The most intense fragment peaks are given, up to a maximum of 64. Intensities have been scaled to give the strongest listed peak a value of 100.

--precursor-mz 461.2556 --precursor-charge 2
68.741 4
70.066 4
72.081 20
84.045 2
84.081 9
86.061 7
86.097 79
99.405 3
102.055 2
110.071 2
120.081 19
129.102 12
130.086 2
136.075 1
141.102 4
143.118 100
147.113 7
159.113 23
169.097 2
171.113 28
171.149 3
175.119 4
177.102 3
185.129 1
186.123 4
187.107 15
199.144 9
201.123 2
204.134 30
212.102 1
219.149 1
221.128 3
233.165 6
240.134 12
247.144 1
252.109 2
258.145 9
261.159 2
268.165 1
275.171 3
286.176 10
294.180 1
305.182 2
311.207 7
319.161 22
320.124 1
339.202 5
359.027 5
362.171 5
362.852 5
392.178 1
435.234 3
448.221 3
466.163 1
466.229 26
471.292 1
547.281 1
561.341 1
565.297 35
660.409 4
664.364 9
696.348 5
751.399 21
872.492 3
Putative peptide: GLSVVFDGK 99%
Modifications: none; Molecular formula: C42H68N10O13; Theoretical neutral mass: 920.4967 Da; Intensity explained: 81%; Bonds covered: 7 of 8; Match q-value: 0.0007; Stretches of unproven order: G1-L2
Assigned peaks:
72.081,imm. V
84.081,imm. K-NH3
86.097,imm. L/I
120.081,imm. F
129.102,y1-H2O
130.086,y1-NH3
143.118,a2
147.113,y1
171.113,b2
171.149,internal VV-CO
186.123,y2-H2O
187.107,y2-NH3
199.144,internal VV
201.123,internal LS
204.134,y2
219.149,internal VF-CO
240.134,b3-H2O
247.144,internal VF
258.145,b3
268.165,internal SVV-H2O
286.176,internal SVV
319.161,y3
320.124,internal FDG
339.202,b4-H2O
362.171,internal VFD
448.221,y4-H2O
466.229,y4
547.281,y5-H2O
565.297,y5
664.364,y6
751.399,y7

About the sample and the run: Sampled organism(s): Xenopus laevis. Cleavage enzyme: trypsin. Acquisition instrument: Q Exactive Plus.